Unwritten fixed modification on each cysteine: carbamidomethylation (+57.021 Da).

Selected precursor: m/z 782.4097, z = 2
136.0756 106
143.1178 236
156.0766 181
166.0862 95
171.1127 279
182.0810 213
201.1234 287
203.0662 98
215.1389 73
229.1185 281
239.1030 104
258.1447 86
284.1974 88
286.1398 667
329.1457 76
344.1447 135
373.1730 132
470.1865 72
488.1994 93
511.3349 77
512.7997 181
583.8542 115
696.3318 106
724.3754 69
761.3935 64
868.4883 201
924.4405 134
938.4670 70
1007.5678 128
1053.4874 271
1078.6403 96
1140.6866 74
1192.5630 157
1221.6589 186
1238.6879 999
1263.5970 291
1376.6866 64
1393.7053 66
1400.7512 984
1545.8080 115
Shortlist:
* GLIAREVERVDSGY (confident)
Molecular formula: C67H110N20O23
Matched intensity: 59%
Bond coverage: 9 of 13
Measured neutral mass: 1562.805 Da
Fragment annotation:
* 136.0756 = Y immonium
* 143.1178 = a2
* 171.1127 = b2
* 182.0810 = y1
* 201.1234 = EV-CO internal
* 203.0662 = DS internal
* 229.1185 = EV internal
* 239.1030 = y2
* 284.1974 = b3
* 511.3349 = b5
* 512.7997 = b9^2+
* 696.3318 = y6
* 868.4883 = b8
* 924.4405 = y8
* 1007.5678 = b9-NH3
* 1053.4874 = y9
* 1192.5630 = y10-NH3
* 1221.6589 = b11-NH3
* 1238.6879 = b11
* 1263.5970 = y11-NH3
* 1376.6866 = y12-NH3
* 1393.7053 = y12

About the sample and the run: organism=Caenorhabditis elegans. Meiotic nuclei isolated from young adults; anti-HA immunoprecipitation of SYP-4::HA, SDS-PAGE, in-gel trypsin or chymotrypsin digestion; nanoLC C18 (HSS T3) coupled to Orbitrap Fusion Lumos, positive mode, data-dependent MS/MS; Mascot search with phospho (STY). Enzymatic digestion was performed using chymotrypsin.